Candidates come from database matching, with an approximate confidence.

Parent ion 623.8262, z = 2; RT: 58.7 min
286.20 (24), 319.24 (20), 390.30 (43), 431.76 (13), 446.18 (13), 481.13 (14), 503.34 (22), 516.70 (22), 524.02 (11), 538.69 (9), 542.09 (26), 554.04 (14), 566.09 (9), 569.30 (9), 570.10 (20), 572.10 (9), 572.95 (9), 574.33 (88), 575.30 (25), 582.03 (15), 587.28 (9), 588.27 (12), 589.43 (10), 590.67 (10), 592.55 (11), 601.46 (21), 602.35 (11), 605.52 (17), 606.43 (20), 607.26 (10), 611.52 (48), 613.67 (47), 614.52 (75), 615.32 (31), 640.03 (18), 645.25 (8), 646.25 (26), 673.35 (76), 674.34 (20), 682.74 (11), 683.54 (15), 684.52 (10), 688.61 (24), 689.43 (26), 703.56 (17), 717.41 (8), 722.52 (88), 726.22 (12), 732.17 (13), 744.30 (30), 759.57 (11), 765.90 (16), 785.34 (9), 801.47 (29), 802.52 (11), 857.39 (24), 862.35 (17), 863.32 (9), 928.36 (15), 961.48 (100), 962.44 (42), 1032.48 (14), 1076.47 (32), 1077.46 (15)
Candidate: [+57.0215]-LDC[+57.0215]QVALAATK
Certainty: leaning
Measured neutral mass: 1245.638 Da
Peaks accounted for: 286.20 b2, 319.24 y3, 390.30 y4, 446.18 b3, 503.34 y5, 574.33 y6, 575.30 y6 isotope, 614.52 precursor-18^2+, 673.35 y7, 674.34 y7 isotope, 726.22 b6-18, 744.30 b6, 801.47 y8, 802.52 y8 isotope, 857.39 b7, 928.36 b8, 961.48 y9, 962.44 y9 isotope, 1076.47 y10, 1077.46 y10 isotope

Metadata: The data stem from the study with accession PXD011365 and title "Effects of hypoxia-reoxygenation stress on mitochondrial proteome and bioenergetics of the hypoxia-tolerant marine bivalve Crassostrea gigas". The sample originates from Magallana gigas. Conditions of this sample: material: gill mitochondria; extract: phosphoprotein-enriched mitochondrial proteins. Protease used: trypsin. Precursor fragmentation: CID. Expect fragment mass errors of up to 0.5 m/z.